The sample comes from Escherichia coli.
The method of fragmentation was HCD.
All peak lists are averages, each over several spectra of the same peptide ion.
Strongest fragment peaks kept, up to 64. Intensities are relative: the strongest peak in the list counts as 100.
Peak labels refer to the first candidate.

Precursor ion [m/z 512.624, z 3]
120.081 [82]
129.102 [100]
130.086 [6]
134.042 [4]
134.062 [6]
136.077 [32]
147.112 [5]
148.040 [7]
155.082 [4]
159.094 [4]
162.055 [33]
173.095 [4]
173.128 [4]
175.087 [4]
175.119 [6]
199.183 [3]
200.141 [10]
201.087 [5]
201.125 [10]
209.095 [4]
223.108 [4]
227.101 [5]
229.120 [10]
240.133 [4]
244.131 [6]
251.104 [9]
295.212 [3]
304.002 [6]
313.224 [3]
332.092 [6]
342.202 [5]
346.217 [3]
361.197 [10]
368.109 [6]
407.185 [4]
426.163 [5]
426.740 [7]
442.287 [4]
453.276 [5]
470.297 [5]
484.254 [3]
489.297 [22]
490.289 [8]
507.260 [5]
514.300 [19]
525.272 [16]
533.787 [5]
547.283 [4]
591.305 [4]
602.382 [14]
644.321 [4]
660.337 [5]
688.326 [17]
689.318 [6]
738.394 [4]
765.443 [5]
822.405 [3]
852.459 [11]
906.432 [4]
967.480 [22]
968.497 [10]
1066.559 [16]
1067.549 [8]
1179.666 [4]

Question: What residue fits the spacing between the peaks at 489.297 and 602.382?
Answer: Gap of 113.085 observed, consistent with residue mass 113.084 for leucine or isoleucine (L/I).

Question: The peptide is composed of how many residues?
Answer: 12 residues long.

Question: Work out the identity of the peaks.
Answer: 175.119 (y1 +R), 361.197 (y2 +W), 489.297 (y3 +K), 602.382 (y4 +I), 765.443 (y5 +Y), 852.459 (y6 +S), 426.740 (y6++), 967.480 (y7 +D), 484.254 (y7++), 1066.559 (y8 +V), 533.787 (y8++), 1179.666 (y9 +I), 244.131 (b2 +KD), 470.297 (b4 +LI), 525.272 (y8-NH3++), 227.101 (b2-NH3), 453.276 (b4-NH3), 342.202 (internal-DLI), 136.077 (immonium Y), 159.094 (immonium W), 968.497 (y7 13C), 1067.549 (y8 13C)

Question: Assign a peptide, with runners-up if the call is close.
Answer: KDLIVDSYIKWR
Estimated probability: 99%
Lower-ranked matches: none

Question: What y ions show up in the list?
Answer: y1, y2, y3, y4, y5, y6, y7, y8 and y9.

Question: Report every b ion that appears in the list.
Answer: b2 and b4.

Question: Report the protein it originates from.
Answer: Modulator of FtsH protease HflC (hflC, P0ABC3), residues 85 to 96.